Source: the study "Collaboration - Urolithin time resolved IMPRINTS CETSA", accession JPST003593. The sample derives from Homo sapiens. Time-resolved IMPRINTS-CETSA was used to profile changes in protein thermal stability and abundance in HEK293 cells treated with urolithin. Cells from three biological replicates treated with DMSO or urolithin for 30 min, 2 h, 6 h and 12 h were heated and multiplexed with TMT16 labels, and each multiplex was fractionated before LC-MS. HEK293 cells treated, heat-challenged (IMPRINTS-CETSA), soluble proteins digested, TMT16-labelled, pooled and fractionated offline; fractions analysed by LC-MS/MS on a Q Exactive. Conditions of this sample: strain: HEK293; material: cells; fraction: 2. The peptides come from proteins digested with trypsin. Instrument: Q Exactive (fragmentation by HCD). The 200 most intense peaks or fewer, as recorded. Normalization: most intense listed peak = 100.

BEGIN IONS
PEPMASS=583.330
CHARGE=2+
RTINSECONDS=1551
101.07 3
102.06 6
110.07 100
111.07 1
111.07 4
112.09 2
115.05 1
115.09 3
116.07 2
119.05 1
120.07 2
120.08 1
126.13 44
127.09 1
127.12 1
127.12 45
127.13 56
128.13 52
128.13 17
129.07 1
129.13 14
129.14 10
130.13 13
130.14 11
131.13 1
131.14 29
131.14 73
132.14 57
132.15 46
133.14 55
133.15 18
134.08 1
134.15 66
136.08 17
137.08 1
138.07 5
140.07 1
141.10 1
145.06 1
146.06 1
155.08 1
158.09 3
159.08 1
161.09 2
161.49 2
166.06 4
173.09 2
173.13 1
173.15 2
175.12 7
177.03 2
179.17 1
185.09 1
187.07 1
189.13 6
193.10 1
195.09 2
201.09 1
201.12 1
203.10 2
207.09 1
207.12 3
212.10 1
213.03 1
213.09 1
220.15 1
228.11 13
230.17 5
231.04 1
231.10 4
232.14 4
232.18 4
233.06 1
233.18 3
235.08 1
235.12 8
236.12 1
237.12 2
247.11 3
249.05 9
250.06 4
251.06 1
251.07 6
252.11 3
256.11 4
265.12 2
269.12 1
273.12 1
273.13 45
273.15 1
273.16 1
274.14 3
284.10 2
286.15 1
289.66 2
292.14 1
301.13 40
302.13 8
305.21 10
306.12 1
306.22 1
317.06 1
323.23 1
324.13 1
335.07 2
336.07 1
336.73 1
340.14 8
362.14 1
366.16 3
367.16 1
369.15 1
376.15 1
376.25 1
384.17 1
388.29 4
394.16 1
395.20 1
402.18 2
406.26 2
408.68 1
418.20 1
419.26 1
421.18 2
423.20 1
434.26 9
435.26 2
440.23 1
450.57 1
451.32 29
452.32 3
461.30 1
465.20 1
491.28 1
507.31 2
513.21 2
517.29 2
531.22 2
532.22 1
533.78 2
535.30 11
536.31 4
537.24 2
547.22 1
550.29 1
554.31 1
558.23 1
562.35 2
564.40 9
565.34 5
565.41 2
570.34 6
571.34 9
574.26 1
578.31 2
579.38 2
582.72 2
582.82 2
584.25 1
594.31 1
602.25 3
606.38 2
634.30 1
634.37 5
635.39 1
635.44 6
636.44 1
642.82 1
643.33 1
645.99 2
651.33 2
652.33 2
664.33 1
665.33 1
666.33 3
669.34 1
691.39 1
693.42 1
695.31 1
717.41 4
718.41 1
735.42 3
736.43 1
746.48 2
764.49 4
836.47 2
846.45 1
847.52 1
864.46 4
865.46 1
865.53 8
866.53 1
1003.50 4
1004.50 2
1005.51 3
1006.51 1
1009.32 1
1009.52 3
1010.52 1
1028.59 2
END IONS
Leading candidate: HYTEAIK(tmtpro) - confident
Modified residues: a TMTpro tag on K7 | Chemical formula: C47[13C]7H85N11[15N]2O15 | Calculated mass: 1164.6464 Da | Share of listed intensity explained: 74% | Bonds covered: 6 of 6 | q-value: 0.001 | Protein match: Stress-induced-phosphoprotein 1 (STIP1, P31948) | Residues: 382-388 | Organism: Homo sapiens | Precursor neutral mass: 1164.645 Da | Order not fixed by the main ion series: none
Peak annotations: 102.06 -> E immonium, 110.07 -> H immonium, 111.07 -> H immonium 13C, 126.13 -> reporter, 127.12 -> reporter, 127.12 -> reporter, 127.13 -> reporter, 128.13 -> reporter, 128.13 -> reporter, 129.13 -> reporter, 129.14 -> reporter, 130.13 -> reporter, 130.14 -> reporter, 131.13 -> reporter, 131.14 -> reporter, 131.14 -> reporter, 132.14 -> reporter, 132.15 -> reporter, 133.14 -> reporter, 133.15 -> reporter, 134.15 -> reporter, 136.08 -> Y immonium, 137.08 -> Y immonium 13C, 173.09 -> int. EA-CO, 201.09 -> int. EA, 203.10 -> int. TE-CO, 213.09 -> int. TE-H2O, 231.10 -> int. TE, 237.12 -> int. YT-CO, 247.11 -> int. YT-H2O, 265.12 -> int. YT, 273.13 -> a2+, 274.14 -> a2+ 13C, 301.13 -> b2+, 302.13 -> int. TEA, 305.21 -> intact tag, 306.22 -> intact tag 13C, 376.15 -> int. YTE-H2O, 384.17 -> b3-H2O+, 394.16 -> int. YTE, 402.18 -> b3+, 451.32 -> y1+, 452.32 -> y1+ 13C, 465.20 -> int. YTEA, 513.21 -> b4-H2O+, 531.22 -> b4+, 532.22 -> b4+ 13C, 564.40 -> y2+, 565.41 -> y2+ 13C, 574.26 -> a5+, 602.25 -> b5+, 635.44 -> y3+, 636.44 -> y3+ 13C, 746.48 -> y4-H2O+, 764.49 -> y4+, 847.52 -> y5-H2O+, 865.53 -> y5+, 866.53 -> y5+ 13C, 1028.59 -> y6+